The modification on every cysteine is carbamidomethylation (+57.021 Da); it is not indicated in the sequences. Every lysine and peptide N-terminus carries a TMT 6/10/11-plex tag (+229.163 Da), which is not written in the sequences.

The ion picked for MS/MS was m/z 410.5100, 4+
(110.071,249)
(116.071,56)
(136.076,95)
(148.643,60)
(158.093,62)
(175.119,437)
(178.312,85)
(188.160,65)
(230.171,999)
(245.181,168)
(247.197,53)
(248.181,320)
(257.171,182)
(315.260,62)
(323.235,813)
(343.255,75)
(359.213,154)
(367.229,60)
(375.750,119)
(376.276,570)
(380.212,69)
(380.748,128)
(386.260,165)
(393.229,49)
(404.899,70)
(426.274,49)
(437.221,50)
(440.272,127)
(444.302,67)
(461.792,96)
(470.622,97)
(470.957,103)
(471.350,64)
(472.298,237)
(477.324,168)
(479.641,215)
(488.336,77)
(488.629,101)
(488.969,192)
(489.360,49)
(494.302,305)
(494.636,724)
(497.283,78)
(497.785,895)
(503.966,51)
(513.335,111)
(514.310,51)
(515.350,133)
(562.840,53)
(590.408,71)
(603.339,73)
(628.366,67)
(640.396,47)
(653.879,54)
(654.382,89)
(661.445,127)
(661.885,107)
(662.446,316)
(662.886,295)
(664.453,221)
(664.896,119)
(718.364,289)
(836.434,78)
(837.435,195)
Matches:
1. YKEDIKR, probability 0.95
Mods: only the fixed ones | Molecular formula: C66[13C]12H130N15[15N]3O19 | Error: +2.2 ppm | Share of listed intensity explained: 35% | Cleavages seen: 4 of 6 | Measured neutral mass: 1638.011 Da | Order not fixed by the main ion series: Y1-K2, I5-K6
Explained peaks: imm Y 136.076 | y1-NH3 158.093 | y1 175.119 | intact tag 230.171 | y3++ 323.235 | b2++ 375.750 | y4++ 380.748 | b3++ 440.272 | b6+++ 488.969 | b4++ 497.785 | y2-NH3 515.350

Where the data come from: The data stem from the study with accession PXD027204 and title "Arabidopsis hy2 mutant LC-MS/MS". This sample is of Arabidopsis thaliana origin. The sample: strain: Col-4; material: seedlings; genotype: wild type; medium: half-strength Murashige and Skoog, 1% sucrose, agar; fraction: 5. Digest: trypsin. Instrument used: Orbitrap Fusion Lumos. Fragmentation used: HCD.